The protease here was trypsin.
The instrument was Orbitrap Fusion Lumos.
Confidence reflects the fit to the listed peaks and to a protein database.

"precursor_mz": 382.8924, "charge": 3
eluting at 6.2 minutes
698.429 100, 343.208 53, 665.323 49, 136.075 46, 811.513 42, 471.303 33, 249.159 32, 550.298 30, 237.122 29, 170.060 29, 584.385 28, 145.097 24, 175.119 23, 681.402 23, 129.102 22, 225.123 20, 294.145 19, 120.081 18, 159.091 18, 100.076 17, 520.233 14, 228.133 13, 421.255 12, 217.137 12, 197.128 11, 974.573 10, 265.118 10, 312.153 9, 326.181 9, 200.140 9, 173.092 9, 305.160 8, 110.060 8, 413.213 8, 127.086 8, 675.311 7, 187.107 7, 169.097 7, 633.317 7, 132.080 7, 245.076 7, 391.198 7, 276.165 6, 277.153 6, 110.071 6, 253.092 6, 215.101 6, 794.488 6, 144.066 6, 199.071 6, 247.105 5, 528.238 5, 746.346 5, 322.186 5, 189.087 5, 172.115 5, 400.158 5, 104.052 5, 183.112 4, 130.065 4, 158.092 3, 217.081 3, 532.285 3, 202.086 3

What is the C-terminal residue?
R (arginine).

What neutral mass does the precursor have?
It comes to 1145.655 Da, via (m/z − 1.00728) × 3.

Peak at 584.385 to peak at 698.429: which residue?
Observed 114.044, residue mass 114.043, matched to asparagine (N).

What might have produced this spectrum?
ATYINLKPAR
Posterior probability: 99%

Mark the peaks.
y1 175.119, y3 343.208, y4 471.303, y5 584.385, y6 698.429, y7 811.513, y8 974.573, b2 173.092, y1-NH3 158.092, y3-NH3 326.181, y6-NH3 681.402, y7-NH3 794.488, a2 145.097, internal PA 169.097, internal IN-CO 200.140, internal IN 228.133, internal TY-CO 237.122, internal TY-H2O 247.105, internal YI-CO 249.159, internal TY 265.118, internal YI 277.153, internal YIN 391.198, imm. Y 136.075

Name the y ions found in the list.
y1, y3, y4, y5, y6, y7 and y8.

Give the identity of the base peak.
m/z 698.429 is due to y6, that is, the last 6 residues (NLKPAR), charge 1+.

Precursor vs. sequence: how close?
Theoretical m/z = 382.8925, thus error = -0.3 ppm.

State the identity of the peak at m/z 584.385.
Ion: y5. m/z: 584.385. Corresponds to the last 5 residues (LKPAR), charge 1+.